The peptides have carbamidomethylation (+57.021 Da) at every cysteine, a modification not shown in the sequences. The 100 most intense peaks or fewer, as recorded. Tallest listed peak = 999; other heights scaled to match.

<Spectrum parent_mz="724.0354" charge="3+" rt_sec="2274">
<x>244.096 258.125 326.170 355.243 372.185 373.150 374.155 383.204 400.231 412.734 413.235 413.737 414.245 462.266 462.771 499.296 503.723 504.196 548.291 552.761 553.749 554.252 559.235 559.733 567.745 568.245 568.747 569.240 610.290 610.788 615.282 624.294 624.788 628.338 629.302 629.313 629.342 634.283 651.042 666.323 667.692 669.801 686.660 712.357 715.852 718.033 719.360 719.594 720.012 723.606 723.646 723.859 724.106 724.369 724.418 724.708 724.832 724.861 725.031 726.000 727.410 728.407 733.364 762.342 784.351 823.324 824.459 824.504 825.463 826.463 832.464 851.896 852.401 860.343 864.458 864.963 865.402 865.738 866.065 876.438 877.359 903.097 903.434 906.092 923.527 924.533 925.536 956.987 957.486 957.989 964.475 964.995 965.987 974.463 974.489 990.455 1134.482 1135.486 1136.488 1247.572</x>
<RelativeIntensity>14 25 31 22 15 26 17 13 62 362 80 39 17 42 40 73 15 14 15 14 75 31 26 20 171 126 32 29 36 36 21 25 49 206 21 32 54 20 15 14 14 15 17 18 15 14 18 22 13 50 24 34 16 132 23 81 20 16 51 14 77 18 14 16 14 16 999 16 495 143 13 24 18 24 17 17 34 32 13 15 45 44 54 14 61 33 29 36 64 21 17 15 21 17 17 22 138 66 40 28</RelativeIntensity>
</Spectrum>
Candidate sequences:
1. AWEAGKFDNEVVPVEVPQR: fairly high
Mods: none
Molecular formula: C98H148N26O30
Mass error: -0.5 ppm
Matched intensity: 58%
Backbone bonds with an ion: 7 of 18
Protein match: acetyl-CoA C-acetyltransferase (BB050_02977, A0AAC9GIZ6)
Protein positions: 189-207
Measured neutral mass: 2169.084 Da
Explained peaks: 400.231 (y3), 499.296 (y4), 628.338 (y5), 727.410 (y6), 824.459 (y7), 412.734 (y7(2+)), 923.527 (y8), 462.266 (y8(2+)), 956.987 (y17(2+)), 258.125 (b2), 1247.572 (b11), 624.294 (b11(2+)), 383.204 (y3-NH3), 615.282 (b11-H2O(2+)), 718.033 (prec-H2O(3+)), 326.170 (internal PVE), 413.235 (y7(2+) 13C), 413.737 (y7(2+) 13C2), 462.771 (y8(2+) 13C), 629.342 (y5 13C), 728.407 (y6 13C), 825.463 (y7 13C), 826.463 (y7 13C2), 924.533 (y8 13C), 925.536 (y8 13C2), 957.486 (y17(2+) 13C), 957.989 (y17(2+) 13C2)

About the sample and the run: Sample: Flavobacterium sp. F52. Recorded for this sample: material: whole cells; medium: minimal A medium with glucose. Proteolysis: trypsin. MS/MS acquired on Orbitrap Fusion.